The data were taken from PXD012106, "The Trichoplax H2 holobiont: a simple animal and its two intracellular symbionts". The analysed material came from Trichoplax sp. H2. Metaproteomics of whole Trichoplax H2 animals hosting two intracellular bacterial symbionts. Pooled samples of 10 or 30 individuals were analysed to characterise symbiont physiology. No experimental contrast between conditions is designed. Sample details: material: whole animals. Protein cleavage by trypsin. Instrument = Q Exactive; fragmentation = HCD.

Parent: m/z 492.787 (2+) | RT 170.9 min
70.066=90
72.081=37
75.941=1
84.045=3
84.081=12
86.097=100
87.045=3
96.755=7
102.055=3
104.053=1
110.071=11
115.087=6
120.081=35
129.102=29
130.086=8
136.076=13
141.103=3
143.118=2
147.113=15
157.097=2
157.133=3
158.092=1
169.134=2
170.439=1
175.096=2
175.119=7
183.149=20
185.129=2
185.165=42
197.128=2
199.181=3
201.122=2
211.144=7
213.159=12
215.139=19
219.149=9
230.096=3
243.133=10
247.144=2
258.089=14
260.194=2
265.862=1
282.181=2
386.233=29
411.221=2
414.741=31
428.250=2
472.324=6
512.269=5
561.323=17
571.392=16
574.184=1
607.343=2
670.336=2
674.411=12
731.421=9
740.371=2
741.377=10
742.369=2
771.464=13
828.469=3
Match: GVPC(cam)VLLAR
Probability correct: 98%
PTMs: carbamidomethylation on C4 | Molecular formula: C43H77N13O11S | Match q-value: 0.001 | Residues whose order the peaks leave open: G1-V2, L6-A8
Identified fragments: y1 at 175.119, y4 at 472.324, y5 at 571.392, y6 at 731.421, y7 at 828.469, y7^2 at 414.741, b2 at 157.097, y1-NH3 at 158.092, a2 at 129.102, int LA-CO at 157.133, int VP-CO at 169.134, int LA at 185.129, int VL-CO at 185.165, int VP at 197.128, int VL at 213.159, int PC(cam)-CO at 230.096, int PC(cam) at 258.089, imm P at 70.066, imm V at 72.081, imm L/I at 86.097